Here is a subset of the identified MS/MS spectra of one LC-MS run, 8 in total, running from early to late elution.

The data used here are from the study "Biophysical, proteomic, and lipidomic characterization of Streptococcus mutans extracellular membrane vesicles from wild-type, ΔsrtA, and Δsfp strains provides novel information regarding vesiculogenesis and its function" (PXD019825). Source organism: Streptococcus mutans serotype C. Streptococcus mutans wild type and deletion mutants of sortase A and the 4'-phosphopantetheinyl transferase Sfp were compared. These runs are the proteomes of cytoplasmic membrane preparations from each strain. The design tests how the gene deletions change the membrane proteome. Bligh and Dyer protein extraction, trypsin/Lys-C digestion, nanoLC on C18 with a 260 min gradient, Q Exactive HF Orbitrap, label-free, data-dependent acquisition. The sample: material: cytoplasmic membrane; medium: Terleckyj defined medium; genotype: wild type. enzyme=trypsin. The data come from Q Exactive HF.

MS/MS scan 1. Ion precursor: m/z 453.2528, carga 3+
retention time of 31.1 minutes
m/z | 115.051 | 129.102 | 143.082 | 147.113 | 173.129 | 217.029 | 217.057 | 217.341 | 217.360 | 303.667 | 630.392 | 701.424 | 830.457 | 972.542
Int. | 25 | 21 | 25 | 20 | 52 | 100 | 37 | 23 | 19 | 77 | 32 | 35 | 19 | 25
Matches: {"GGASIAAEAGANLKK": "highly likely"}
Annotated peaks: y1 at 147.113; y6 at 630.392; y7 at 701.424; y8 at 830.457; y10 at 972.542; b2 at 115.051; y1-H2O at 129.102

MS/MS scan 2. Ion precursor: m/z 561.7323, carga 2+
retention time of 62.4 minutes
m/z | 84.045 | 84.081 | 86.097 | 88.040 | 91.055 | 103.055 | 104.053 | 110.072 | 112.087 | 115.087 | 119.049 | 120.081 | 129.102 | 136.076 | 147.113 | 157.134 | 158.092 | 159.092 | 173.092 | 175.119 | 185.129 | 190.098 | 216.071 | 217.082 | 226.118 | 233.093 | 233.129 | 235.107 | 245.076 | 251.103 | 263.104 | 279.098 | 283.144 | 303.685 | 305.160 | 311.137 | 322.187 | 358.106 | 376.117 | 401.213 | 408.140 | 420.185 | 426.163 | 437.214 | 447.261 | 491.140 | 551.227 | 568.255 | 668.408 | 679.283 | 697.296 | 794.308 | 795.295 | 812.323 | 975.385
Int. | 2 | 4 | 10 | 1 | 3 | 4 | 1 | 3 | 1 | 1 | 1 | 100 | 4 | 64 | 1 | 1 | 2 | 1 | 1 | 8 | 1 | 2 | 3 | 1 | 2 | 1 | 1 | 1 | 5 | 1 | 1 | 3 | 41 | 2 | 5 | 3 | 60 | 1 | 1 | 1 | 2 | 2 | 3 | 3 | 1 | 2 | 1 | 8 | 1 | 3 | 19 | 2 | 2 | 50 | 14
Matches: {"FYDEMDFR": "almost certain"}
Annotated peaks: y1 at 175.119; y2 at 322.187; y3 at 437.214; y4 at 568.255; y5 at 697.296; y6 at 812.323; y7 at 975.385; b2 at 311.137; b3 at 426.163; y1-NH3 at 158.092; y2-NH3 at 305.160; y3-NH3 at 420.185; y4-NH3 at 551.227; y5-H2O at 679.283; y6-H2O at 794.308; y6-NH3 at 795.295; a2 at 283.144; internal DE-CO at 217.082; internal DF-CO at 235.107; internal DE at 245.076; internal YD-CO at 251.103; internal DF at 263.104; internal YD at 279.098; internal DEM-H2O at 358.106; internal DEM at 376.117; internal YDE at 408.140; internal DEMD at 491.140; imm E-H2O at 84.045; imm D at 88.040; imm M at 104.053; imm R-NH3 at 112.087; imm F at 120.081; imm Y at 136.076

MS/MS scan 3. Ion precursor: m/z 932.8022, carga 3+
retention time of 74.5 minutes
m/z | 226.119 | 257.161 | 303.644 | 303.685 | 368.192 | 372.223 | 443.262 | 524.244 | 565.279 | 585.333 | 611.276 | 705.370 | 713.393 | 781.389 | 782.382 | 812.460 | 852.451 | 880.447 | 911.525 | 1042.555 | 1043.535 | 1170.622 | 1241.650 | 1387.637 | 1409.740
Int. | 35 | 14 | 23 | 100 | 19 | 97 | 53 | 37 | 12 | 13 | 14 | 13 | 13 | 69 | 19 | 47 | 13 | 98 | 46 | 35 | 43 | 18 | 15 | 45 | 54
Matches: {"SAEHVSGLVYSQEPAAQMVVQAAAPQK": "almost certain"}
Annotated peaks: y3 at 372.223; y4 at 443.262; y6 at 585.333; y7 at 713.393; y8 at 812.460; y9 at 911.525; y10 at 1042.555; y11 at 1170.622; y12 at 1241.650; y14 at 1409.740; y14²⁺ at 705.370; b5 at 524.244; b6 at 611.276; b8 at 781.389; b9 at 880.447; b13 at 1387.637; y2-H2O at 257.161; a9 at 852.451; internal PQ at 226.119; internal PAAQ at 368.192

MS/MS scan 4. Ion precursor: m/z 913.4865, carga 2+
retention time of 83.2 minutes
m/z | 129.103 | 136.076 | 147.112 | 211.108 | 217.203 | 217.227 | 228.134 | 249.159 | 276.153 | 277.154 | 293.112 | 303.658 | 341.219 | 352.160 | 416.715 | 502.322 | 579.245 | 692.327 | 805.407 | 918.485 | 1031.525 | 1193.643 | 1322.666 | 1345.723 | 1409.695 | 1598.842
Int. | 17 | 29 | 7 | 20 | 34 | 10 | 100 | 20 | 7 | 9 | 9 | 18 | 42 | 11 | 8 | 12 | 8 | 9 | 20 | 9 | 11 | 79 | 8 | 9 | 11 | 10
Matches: {"VQLYEPSGSYSIIIEK": "highly likely"}
Annotated peaks: y1 at 147.112; y2 at 276.153; y4 at 502.322; y11 at 1193.643; y12 at 1322.666; y14 at 1598.842; b2 at 228.134; b3 at 341.219; y1-H2O at 129.103; b2-NH3 at 211.108; internal LY-CO at 249.159; internal LY at 277.154; internal YE at 293.112; internal PSGSYS at 579.245; imm Y at 136.076

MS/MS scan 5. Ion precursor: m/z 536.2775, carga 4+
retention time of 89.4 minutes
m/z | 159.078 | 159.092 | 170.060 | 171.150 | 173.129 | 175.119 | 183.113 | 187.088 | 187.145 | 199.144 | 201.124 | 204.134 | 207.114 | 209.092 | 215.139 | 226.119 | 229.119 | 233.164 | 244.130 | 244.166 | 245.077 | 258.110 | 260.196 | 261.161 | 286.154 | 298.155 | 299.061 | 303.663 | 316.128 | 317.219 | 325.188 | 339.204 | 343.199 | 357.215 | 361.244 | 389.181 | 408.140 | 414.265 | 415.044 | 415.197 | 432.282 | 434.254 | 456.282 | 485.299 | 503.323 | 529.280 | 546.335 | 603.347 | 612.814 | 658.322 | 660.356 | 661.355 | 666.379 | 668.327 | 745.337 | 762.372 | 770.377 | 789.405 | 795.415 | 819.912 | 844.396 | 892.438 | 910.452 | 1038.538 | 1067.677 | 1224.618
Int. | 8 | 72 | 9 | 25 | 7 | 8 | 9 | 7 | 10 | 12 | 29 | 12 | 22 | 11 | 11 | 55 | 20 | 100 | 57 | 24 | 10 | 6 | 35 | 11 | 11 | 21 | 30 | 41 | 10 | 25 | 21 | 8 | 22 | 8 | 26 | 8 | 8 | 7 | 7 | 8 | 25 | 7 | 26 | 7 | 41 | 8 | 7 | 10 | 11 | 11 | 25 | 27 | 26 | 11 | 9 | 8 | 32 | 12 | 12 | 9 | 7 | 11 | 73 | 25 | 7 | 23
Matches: {"FLDKVWEWKDEYAATIK": "almost certain"}
Annotated peaks: y2 at 260.196; y3 at 361.244; y4 at 432.282; y5 at 503.323; y6 at 666.379; y7 at 795.415; y8 at 910.452; y9 at 1038.538; y10 at 1224.618; y10²⁺ at 612.814; y12²⁺ at 770.377; y13²⁺ at 819.912; b2 at 261.161; b5 at 603.347; y4-H2O at 414.265; y5-H2O at 485.299; y8-H2O at 892.438; y11-H2O²⁺ at 668.327; b4-NH3²⁺ at 244.130; a2 at 233.164; internal TI-CO at 187.145; internal LD-CO at 201.124; internal TI at 215.139; internal LD at 229.119; internal DE at 245.077; internal VW at 286.154; internal WE at 316.128; internal DKV at 343.199; internal LDK at 357.215; internal DEY at 408.140; internal VWE at 415.197; internal LDKV at 456.282; imm W at 159.092

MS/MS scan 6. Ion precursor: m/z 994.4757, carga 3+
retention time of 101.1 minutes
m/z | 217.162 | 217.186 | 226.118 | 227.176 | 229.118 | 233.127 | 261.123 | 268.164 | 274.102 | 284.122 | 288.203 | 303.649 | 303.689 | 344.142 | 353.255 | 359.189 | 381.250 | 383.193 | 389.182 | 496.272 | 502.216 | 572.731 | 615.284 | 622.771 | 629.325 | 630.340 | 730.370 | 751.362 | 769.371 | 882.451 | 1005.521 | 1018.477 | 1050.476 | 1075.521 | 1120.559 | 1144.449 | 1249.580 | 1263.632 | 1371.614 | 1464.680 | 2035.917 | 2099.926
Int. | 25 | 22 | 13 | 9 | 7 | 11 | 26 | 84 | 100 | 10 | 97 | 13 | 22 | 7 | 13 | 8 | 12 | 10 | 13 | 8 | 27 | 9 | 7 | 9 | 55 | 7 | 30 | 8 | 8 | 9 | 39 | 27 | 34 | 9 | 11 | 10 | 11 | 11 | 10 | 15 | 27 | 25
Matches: {"TGDLDPAVIPYLM[+15.9949]DNTEDFKTPEDIR": "highly likely"}
Annotated peaks: y2 at 288.203; y5 at 629.325; y6 at 730.370; y8 at 1005.521; y9 at 1120.559; y12 at 1464.680; y17 at 2099.926; y17²⁺ at 1050.476; b3 at 274.102; b5 at 502.216; b8 at 769.371; b9 at 882.451; y17-CH4SO²⁺ at 1018.477; b8-H2O at 751.362; internal DL at 229.118; internal PY-CO at 233.127; internal PY at 261.123; internal PAV at 268.164; internal DPA at 284.122; internal DLD at 344.142; internal PAVI at 381.250; internal DPAV at 383.193

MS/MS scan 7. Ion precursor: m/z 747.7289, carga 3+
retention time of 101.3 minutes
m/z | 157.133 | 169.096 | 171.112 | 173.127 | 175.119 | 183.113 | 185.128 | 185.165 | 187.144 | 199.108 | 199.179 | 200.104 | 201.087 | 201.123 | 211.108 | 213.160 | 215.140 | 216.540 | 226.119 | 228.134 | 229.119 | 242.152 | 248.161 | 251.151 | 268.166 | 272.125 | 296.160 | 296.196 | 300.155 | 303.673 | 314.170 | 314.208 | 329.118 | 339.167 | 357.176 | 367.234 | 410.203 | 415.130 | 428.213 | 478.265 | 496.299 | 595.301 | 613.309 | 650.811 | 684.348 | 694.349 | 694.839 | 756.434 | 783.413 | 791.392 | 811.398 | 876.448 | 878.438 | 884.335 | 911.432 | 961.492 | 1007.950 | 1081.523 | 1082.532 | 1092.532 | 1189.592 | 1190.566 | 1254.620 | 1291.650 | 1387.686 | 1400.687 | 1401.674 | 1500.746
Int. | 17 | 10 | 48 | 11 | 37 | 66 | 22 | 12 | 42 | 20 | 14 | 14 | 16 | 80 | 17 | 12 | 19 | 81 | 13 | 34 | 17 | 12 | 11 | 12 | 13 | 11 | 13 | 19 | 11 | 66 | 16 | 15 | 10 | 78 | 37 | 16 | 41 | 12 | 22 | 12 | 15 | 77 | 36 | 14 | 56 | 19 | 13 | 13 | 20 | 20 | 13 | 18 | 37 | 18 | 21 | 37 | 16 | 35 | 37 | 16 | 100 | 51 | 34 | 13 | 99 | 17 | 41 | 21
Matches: {"EVQALVTIPTPMGIQHFMTK": "almost certain"}
Annotated peaks: y2 at 248.161; y6 at 791.392; y8 at 961.492; y9 at 1092.532; y10 at 1189.592; y10²⁺ at 595.301; y12 at 1387.686; y12²⁺ at 694.349; b2 at 229.119; b3 at 357.176; b4 at 428.213; b2-H2O at 211.108; b3-H2O at 339.167; b4-H2O at 410.203; a2 at 201.123; internal PTP at 296.160; internal LVT-H2O at 296.196; internal LVT at 314.208

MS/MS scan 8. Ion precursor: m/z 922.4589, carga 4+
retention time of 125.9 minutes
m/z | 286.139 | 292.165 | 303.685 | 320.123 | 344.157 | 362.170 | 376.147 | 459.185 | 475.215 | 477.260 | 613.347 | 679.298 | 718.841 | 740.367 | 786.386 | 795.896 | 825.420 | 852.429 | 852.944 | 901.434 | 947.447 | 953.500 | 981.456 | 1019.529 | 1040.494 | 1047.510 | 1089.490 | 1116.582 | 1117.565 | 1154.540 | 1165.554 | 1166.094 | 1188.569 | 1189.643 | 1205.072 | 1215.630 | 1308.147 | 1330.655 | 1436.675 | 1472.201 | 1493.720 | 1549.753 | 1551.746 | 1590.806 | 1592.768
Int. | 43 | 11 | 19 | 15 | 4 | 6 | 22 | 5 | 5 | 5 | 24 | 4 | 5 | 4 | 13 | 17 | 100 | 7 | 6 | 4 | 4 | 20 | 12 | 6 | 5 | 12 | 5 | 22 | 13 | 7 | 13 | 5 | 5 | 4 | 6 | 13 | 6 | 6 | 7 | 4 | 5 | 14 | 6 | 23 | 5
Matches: {"DLGFDPTYYTALHLNFDLPYDVYKPDVQNPR": "highly likely"}
Annotated peaks: y5 at 613.347; y7 at 825.420; y8 at 953.500; y8²⁺ at 477.260; y9 at 1116.582; y10 at 1215.630; y11 at 1330.655; y12 at 1493.720; y13 at 1590.806; y13²⁺ at 795.896; y14²⁺ at 852.429; y17²⁺ at 1040.494; y19²⁺ at 1165.554; y22²⁺ at 1308.147; b3 at 286.139; y15-NH3²⁺ at 901.434; internal YK at 292.165; internal GFD at 320.123; internal PTY-H2O at 344.157; internal PTY at 362.170; internal PYD at 376.147; internal PYDV at 475.215